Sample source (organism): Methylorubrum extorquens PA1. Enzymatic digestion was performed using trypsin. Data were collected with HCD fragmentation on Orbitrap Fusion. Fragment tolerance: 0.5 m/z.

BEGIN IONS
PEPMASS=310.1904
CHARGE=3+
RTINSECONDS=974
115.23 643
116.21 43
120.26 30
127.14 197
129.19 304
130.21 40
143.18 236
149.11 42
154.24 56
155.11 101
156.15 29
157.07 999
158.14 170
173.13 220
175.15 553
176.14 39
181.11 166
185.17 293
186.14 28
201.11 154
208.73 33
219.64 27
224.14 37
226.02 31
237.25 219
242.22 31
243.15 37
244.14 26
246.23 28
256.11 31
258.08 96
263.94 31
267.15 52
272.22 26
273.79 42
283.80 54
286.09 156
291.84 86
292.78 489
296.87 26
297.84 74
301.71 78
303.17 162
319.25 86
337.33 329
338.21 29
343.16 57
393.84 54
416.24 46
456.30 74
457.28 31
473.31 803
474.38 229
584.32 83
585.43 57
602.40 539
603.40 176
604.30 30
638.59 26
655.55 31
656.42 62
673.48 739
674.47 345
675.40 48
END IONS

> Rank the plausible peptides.
AAIAEGLKR - 0.99

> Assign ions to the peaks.
115.23	a2
143.18	b2
155.11	b4-H2O^2+
157.07	y1-H2O
175.15	y1
237.25	y4^2+
256.11	b3
301.71	y5^2+
303.17	y2
337.33	y6^2+
393.84	y7^2+
416.24	y3
456.30	b5
457.28	b5 isotope
473.31	y4
474.38	y4 isotope
602.40	y5
603.40	y5 isotope
673.48	y6
674.47	y6 isotope

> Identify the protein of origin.
NAD(P)H-quinone oxidoreductase (BK022_06115, A0A1S1P2Y5), residues 282 to 290 (shared; other genes: 1).

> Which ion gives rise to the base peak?
m/z 157.07 is labelled y1-H2O, which refers to the last residue (R), charge 1+ after loss of water.